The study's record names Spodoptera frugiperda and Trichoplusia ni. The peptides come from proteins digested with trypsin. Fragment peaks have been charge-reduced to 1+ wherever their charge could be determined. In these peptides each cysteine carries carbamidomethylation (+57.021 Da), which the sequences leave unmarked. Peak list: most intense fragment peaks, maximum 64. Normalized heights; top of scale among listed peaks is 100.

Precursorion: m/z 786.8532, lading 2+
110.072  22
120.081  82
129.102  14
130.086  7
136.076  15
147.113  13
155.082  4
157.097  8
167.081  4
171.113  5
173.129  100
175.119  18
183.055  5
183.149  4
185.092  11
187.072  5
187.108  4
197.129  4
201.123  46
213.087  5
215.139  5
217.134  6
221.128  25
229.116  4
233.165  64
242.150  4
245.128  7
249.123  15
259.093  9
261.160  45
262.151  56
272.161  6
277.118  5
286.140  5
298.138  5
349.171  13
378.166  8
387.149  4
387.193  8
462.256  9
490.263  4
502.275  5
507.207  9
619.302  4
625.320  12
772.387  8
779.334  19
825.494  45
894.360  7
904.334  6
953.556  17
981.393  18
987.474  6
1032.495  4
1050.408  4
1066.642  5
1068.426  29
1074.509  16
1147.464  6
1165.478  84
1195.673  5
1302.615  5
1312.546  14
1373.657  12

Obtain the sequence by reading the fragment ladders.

Precursor m/z 786.8532 at 2+ works out to 1571.692 Da neutral mass.

The y series is read from the C-terminus and starts from water plus a proton (19.018):
y1 175.119: +156.101 = R
y2 262.151: +87.032 = S
y4 490.263: +228.112 = a gap that fits D + L/I, or E + V, or M + P (order open)
y5 619.302: +129.039 = E
y6 779.334: +160.032 = C(+57.02)
y7 894.360: +115.026 = D
y8 981.393: +87.033 = S
y9 1068.426: +87.033 = S
y10 1165.478: +97.052 = P
y11 1312.546: +147.068 = F
Remaining mass between the last y ion and MH+: 260.15 = a gap that fits F + L/I (order open)

Together the steps give [gap 260.15]FPSSDCE[gap 228.112]SR, with each open stretch written as its mass.

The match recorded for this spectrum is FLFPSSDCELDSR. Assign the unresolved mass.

Gap 260.15 -> FL (260.152)
Gap 228.112 -> LD (228.111)
Peptide mass: 1571.693 Da (calculated).

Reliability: confident
Annotated peaks: 175.119 is y1, 262.151 is y2, 490.263 is y4, 619.302 is y5, 779.334 is y6, 894.360 is y7, 981.393 is y8, 1068.426 is y9, 1165.478 is y10, 1312.546 is y11, 261.160 is b2, 1050.408 is y9-H2O, 1147.464 is y10-H2O, 233.165 is a2, 157.097 is internal PS-CO, 167.081 is internal PS-H2O, 185.092 is internal PS, 201.123 is internal LD-CO, 217.134 is internal FP-CO, 229.116 is internal LD, 245.128 is internal FP, 387.149 is internal PSSD, 120.081 is imm(F)